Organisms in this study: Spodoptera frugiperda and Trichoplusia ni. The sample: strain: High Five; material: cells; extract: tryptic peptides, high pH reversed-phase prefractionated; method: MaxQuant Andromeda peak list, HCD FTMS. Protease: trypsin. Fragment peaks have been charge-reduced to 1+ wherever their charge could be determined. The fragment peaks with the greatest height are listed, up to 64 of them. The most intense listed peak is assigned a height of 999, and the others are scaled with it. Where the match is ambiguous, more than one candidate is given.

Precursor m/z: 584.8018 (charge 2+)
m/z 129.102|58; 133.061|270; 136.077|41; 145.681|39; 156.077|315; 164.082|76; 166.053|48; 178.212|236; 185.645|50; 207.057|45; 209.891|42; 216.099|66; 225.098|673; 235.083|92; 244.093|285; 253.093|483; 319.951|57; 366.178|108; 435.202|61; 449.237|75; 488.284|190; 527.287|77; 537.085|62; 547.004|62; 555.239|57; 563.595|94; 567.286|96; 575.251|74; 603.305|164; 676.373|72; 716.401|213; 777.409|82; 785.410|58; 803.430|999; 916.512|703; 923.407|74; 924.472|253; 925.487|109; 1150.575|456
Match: N(deam)HLSIDGGQVK (0.99)
Mods: deamidation on N1; Molecular formula: C49H81N15O18; Calculated mass: 1167.5884 Da; Precursor error: +0.6 ppm; Explained intensity: 56%; Protein: alpha-glucosidase (LOC113492491, A0A7E5VBV1); Taxon: Trichoplusia ni; Precursor neutral mass: 1167.589 Da; Order not fixed by the main ion series: G7-Q9, V10-K11
Assigned peaks:
m/z 129.102|58 y1-H2O; 133.061|270 unassigned; 136.077|41 unassigned; 145.681|39 unassigned; 156.077|315 unassigned; 164.082|76 unassigned; 166.053|48 unassigned; 178.212|236 unassigned; 185.645|50 unassigned; 207.057|45 unassigned; 209.891|42 unassigned; 216.099|66 unassigned; 225.098|673 a2; 235.083|92 b2-H2O; 244.093|285 unassigned; 253.093|483 b2; 319.951|57 unassigned; 366.178|108 b3; 435.202|61 b4-H2O; 449.237|75 unassigned; 488.284|190 y5; 527.287|77 y10++; 537.085|62 unassigned; 547.004|62 unassigned; 555.239|57 unassigned; 563.595|94 unassigned; 567.286|96 unassigned; 575.251|74 unassigned; 603.305|164 y6; 676.373|72 unassigned; 716.401|213 y7; 777.409|82 unassigned; 785.410|58 y8-H2O; 803.430|999 y8; 916.512|703 y9; 923.407|74 b9; 924.472|253 unassigned; 925.487|109 unassigned; 1150.575|456 unassigned